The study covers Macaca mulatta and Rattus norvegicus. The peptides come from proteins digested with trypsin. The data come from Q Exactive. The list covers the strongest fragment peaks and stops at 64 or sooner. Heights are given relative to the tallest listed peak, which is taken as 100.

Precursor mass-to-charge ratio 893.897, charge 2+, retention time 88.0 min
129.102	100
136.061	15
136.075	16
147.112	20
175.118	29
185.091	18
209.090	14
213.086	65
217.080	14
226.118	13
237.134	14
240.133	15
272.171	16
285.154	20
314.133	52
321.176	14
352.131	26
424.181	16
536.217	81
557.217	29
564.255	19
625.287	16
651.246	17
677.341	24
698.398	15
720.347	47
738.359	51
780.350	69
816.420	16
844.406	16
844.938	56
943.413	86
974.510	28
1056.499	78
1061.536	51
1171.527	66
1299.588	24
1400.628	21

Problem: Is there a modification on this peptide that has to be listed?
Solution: No reportable modification.

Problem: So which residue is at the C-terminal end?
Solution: Lysine (K).

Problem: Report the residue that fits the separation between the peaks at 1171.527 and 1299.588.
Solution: The step is 128.061; glutamine (Q) has residue mass 128.059 and matches it.

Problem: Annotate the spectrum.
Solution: y1-H2O at 129.10; y8 at 943.41; y9 at 1056.50; y7 at 780.35; y10 at 1171.53; internal-PDT at 314.13; internal-PDTQD at 557.22; y11 at 1299.59; y6 at 677.34; y12 at 1400.63; y1 at 147.11; y5 at 564.26; Y immonium at 136.08; y3 at 321.18

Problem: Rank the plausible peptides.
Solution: SSPDTQDLYCLNESSK (99%)

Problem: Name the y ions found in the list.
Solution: y1, y3, y5, y6, y7, y8, y9, y10, y11 and y12.

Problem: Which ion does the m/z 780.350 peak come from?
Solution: At m/z 780.350 the ion is y7, which denotes the last 7 residues (CLNESSK), charge 1+.